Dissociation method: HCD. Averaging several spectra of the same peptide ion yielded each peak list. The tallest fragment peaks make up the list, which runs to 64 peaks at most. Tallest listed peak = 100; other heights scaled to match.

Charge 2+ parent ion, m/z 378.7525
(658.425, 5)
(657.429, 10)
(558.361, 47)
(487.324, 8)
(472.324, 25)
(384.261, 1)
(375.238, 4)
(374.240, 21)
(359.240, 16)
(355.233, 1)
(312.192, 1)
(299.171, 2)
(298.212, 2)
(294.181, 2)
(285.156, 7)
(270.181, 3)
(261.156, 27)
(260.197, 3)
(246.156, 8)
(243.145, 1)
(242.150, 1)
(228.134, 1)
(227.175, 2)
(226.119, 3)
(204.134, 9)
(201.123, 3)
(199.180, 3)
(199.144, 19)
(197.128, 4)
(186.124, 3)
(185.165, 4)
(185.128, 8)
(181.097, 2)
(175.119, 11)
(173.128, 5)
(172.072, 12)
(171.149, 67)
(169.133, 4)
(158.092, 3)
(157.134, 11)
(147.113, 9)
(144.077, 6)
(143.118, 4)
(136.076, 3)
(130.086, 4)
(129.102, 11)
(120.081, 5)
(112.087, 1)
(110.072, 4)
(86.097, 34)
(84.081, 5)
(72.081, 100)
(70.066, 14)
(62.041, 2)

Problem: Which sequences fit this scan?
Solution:
#1 VVALLGGK 0.98

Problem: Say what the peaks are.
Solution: 147.113: y(1) +K | 204.134: y(2) +G | 261.156: y(3) +G | 374.240: y(4) +L | 487.324: y(5) +L | 558.361: y(6) +A | 657.429: y(7) +V | 199.144: b(2) +VV | 270.181: b(3) +A | 129.102: y(1)-18 | 130.086: y(1)-17 | 186.124: y(2)-18 | 243.145: y(3)-18 | 171.149: a(2) | 157.134: int(AL-28) | 185.128: int(AL) | 199.180: int(LL-28) | 227.175: int(LL) | 228.134: int(LGG) | 298.212: int(ALL) | 355.233: int(ALLG) | 72.081: V immonium | 84.081: K-17 immonium | 86.097: L/I immonium | 375.238: y(4) M+1 | 658.425: y(7) M+1

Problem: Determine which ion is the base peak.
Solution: That peak, m/z 72.081, is V immonium: the immonium ion of valine.